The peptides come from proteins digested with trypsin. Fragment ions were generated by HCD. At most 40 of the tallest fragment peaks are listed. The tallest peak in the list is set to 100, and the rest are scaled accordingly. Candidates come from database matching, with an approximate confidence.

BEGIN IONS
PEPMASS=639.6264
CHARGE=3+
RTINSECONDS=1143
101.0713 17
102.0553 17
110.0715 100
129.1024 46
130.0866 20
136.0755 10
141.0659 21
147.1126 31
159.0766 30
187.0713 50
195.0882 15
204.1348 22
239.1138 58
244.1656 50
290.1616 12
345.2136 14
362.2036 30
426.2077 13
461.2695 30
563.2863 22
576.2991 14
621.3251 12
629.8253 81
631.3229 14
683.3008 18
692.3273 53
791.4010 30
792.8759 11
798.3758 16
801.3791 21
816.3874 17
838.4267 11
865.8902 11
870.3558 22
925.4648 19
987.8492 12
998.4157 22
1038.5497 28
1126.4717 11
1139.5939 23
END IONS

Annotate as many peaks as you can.
147.1126: y1 +K | 244.1656: y2 +P | 345.2136: y3 +T | 563.2863: y5 +SM | 692.3273: y6 +E | 791.4010: y7 +V | 801.3791: y14++ | 187.0713: b2 +GE | 870.3558: b8 | 998.4157: b9 +Q | 1126.4717: b10 +Q | 129.1024: y1-H2O | 130.0866: y1-NH3 | 792.8759: y14-NH3++ | 159.0766: a2 | 426.2077: PRGD internal | 101.0713: immonium Q | 102.0553: immonium E

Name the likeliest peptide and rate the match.
GEEPRGDEQQVESMTPK, 0.99

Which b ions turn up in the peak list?
b2, b8, b9 and b10.